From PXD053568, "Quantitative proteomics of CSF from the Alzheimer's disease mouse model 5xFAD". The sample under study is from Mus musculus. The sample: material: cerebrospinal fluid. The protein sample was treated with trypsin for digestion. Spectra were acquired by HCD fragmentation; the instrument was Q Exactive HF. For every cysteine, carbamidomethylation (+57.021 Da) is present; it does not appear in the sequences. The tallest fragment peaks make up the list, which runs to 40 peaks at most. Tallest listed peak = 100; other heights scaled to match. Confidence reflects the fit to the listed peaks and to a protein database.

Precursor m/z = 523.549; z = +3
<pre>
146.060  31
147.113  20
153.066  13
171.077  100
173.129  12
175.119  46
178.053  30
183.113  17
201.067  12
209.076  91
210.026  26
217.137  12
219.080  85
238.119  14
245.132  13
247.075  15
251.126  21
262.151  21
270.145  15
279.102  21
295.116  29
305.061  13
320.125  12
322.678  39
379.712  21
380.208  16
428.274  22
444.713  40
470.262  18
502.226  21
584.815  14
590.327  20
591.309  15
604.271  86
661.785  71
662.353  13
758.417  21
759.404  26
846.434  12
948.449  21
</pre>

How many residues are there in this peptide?
13 residues long.

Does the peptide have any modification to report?
No reportable modification.

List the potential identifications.
DMDGFDEDSEPRR - 99%

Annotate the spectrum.
y1: 175.119
y3: 428.274
y5²⁺: 322.678
y7²⁺: 444.713
y8²⁺: 502.226
y10²⁺: 604.271
y11²⁺: 661.785
b2: 247.075
a2: 219.080
int(DGF): 320.125

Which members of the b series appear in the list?
b2.